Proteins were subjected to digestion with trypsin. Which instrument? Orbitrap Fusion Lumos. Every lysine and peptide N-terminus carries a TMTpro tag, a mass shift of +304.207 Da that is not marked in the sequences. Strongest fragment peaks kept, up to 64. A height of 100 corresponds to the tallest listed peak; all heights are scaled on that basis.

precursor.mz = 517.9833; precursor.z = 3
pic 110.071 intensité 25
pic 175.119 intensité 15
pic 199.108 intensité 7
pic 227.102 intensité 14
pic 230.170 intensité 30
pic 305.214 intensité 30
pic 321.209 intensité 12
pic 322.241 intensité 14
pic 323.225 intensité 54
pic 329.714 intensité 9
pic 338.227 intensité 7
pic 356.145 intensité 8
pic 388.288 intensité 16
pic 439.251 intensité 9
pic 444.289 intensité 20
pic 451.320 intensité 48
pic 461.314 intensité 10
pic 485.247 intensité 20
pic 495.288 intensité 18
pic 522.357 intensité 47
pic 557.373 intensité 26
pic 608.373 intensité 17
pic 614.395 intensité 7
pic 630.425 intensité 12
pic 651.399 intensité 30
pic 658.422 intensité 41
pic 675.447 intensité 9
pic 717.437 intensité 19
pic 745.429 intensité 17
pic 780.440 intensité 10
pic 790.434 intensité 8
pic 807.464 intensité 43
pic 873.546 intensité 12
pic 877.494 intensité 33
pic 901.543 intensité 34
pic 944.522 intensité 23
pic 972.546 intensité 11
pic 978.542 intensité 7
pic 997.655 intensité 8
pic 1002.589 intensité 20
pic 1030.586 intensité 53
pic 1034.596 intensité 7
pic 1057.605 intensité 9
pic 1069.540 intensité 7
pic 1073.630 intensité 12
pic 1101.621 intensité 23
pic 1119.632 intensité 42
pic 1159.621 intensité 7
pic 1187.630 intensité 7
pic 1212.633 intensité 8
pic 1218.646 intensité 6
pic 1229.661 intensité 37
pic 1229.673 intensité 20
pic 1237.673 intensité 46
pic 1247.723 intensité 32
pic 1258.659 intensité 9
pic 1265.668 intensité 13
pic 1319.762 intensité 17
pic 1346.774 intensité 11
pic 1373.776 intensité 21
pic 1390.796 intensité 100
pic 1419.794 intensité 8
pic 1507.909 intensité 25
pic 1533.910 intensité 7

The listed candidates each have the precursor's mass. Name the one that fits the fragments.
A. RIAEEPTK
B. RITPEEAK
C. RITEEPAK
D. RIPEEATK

Answer: B
For the b and y ions, the match counts are 5 for A, 13 for B, 10 for C and 4 for D.

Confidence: 0.99
Labelled peaks: 305.214 [tag ion], 329.714 [b3-NH3++], 338.227 [b3++], 356.145 [internal-PEE], 439.251 [y5++], 451.320 [y1], 461.314 [b1], 522.357 [y2], 557.373 [b2-NH3], 651.399 [y3], 658.422 [b3-NH3], 675.447 [b3], 780.440 [y4], 873.546 [a5], 877.494 [y5], 901.543 [b5], 978.542 [y6], 1002.589 [a6], 1030.586 [b6], 1073.630 [a7], 1101.621 [b7]